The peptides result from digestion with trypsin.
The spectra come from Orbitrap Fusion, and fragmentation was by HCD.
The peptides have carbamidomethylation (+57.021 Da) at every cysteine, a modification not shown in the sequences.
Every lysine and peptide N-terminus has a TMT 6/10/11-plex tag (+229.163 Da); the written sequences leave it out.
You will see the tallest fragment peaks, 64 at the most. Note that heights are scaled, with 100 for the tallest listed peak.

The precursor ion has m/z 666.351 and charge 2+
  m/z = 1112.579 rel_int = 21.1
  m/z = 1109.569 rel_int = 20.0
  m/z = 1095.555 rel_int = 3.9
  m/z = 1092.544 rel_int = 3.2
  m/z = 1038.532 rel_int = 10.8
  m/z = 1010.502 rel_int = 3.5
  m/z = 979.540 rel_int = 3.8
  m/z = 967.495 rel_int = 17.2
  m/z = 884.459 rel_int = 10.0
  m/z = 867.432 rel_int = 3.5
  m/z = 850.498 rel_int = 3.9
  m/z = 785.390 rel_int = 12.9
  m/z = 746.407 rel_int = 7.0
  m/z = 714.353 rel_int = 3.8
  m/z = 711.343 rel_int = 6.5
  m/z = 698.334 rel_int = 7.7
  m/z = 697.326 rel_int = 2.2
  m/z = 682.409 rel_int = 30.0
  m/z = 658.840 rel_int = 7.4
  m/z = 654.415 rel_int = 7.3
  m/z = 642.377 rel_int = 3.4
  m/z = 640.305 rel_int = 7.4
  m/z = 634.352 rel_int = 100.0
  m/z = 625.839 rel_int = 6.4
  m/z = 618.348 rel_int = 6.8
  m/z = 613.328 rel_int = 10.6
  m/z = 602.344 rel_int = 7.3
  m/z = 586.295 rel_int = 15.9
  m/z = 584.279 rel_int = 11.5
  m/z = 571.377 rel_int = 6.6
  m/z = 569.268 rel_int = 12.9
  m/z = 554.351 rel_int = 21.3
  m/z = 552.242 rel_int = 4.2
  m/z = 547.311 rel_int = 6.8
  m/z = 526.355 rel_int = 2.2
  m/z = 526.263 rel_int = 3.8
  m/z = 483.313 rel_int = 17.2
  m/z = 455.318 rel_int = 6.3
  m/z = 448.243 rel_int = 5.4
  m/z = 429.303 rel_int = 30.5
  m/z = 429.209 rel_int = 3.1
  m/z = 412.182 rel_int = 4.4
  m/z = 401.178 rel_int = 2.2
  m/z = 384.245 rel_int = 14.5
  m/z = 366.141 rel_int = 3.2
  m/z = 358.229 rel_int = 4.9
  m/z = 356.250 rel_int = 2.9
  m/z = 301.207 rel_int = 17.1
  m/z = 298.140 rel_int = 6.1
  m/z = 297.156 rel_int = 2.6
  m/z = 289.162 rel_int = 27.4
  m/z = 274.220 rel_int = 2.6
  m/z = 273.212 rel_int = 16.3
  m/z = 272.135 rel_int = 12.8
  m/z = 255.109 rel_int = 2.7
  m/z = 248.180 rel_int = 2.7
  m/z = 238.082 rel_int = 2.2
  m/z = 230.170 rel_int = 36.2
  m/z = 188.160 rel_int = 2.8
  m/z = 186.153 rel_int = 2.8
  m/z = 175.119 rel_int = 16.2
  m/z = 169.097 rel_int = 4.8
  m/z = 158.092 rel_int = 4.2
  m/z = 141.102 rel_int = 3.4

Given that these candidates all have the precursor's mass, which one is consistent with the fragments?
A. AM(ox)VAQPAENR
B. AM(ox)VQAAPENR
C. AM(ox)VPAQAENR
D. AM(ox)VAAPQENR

Answer: A
b and y ions that find a matching peak: 11 for A, 9 for B, 7 for C and 9 for D.

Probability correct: 99%
Interpreted peaks:
y1-NH3 158.092
y1 175.119
whole tag 230.170
y2-NH3 272.135
a1 273.212
y2 289.162
internal AQP 297.156
internal PAE 298.140
b1 301.207
b2-CH4SO 384.245
y3-NH3 401.178
internal PAEN 412.182
b2 448.243
b3-CH4SO 483.313
b3 547.311
b4-CH4SO 554.351
y5-NH3 569.268
y5 586.295
b4 618.348
precursor-CH4SO++ 634.352
b5-CH4SO 682.409
y6-NH3 697.326
y6 714.353
b5 746.407
y7 785.390
b7-CH4SO 850.498
y8-NH3 867.432
y8 884.459
y9-CH4SO 967.495
b8-CH4SO 979.540